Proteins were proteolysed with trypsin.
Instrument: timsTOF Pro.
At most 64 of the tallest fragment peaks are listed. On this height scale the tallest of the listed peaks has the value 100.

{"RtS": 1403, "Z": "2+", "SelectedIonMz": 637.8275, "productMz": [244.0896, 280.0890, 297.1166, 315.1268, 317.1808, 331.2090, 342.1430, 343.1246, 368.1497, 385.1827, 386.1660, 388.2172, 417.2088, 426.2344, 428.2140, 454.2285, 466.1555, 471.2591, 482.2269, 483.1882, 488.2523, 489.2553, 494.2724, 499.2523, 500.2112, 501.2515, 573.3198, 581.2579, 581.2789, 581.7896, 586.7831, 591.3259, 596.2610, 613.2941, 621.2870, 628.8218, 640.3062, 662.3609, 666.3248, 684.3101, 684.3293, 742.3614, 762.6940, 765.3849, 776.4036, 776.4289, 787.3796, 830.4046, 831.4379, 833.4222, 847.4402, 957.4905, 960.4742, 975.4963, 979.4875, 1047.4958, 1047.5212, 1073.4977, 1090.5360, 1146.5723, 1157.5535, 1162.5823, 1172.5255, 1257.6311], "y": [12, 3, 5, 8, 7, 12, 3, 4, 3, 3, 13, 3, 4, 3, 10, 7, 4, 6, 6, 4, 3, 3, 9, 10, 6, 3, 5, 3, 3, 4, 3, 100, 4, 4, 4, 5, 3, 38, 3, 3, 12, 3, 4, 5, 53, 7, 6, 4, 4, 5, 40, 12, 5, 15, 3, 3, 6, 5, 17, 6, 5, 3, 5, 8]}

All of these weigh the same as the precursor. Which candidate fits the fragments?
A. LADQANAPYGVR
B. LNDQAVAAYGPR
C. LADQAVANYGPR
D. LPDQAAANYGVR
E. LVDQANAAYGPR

A, which is LADQANAPYGVR. The matched b and y ions number 14 for A, 2 for B, 8 for C, 4 for D and 1 for E.

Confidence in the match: secure
Assigned peaks: 315.1268 (internal ADQ); 331.2090 (y3); 385.1827 (internal QANA); 386.1660 (internal ADQA); 428.2140 (b4); 471.2591 (a5); 482.2269 (b5-NH3); 488.2523 (y9^2); 494.2724 (y4); 499.2523 (b5); 581.2789 (y11^2); 591.3259 (y5); 596.2610 (b6-NH3); 613.2941 (b6); 628.8218 (p-H2O^2); 662.3609 (y6); 666.3248 (b7-H2O); 684.3293 (b7); 776.4036 (y7); 847.4402 (y8); 975.4963 (y9); 1073.4977 (y10-NH3); 1090.5360 (y10)